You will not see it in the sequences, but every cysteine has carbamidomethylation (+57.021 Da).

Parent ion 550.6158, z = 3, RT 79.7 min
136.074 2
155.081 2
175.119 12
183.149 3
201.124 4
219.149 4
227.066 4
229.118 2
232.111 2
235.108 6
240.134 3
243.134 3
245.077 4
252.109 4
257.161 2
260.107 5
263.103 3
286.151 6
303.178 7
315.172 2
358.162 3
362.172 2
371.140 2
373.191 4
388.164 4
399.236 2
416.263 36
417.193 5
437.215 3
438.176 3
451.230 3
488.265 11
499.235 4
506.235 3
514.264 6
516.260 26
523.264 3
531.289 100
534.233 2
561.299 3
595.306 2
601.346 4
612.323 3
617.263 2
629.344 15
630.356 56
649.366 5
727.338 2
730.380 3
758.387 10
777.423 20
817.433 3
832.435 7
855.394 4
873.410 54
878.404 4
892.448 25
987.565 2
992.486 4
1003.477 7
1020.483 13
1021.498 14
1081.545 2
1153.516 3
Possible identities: {"KQCVLEDFVDLQR": "very strong, 99%"}
Monoisotopic mass: 1648.8243 Da
Explained intensity: 88%
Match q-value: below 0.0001
Stretches of unproven order: K1-Q2
Ions assigned:
- 175.119: y1
- 201.124: internal DL-CO
- 227.066: internal ED-H2O
- 229.118: internal DL
- 232.111: internal CV-CO
- 235.108: internal DF-CO
- 240.134: b2-NH3
- 243.134: internal LE
- 245.077: internal ED
- 257.161: b2
- 260.107: internal CV
- 263.103: internal DF
- 286.151: y2-NH3
- 303.178: y2
- 315.172: b5²⁺
- 358.162: internal LED
- 362.172: internal DFV
- 373.191: internal CVL
- 388.164: internal QCV
- 399.236: y3-NH3
- 416.263: y3
- 417.193: b3
- 437.215: b7²⁺
- 488.265: a4
- 499.235: b4-NH3
- 514.264: y4-NH3
- 516.260: b4
- 531.289: y4
- 601.346: a5
- 612.323: b5-NH3
- 629.344: b5
- 630.356: y5
- 758.387: b6
- 777.423: y6
- 855.394: b7-H2O
- 873.410: b7
- 892.448: y7
- 992.486: a8
- 1003.477: y8-H2O
- 1020.483: b8
- 1021.498: y8

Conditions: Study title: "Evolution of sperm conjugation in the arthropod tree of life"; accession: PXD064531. The sample: organism: Cuerna striata; material: spermatostyles (pooled from several males); extract: SDS-PAGE gel slice, in-gel tryptic digest; fraction: gel slice 2. Protease for the digest: trypsin. Data acquired on Orbitrap Fusion Lumos.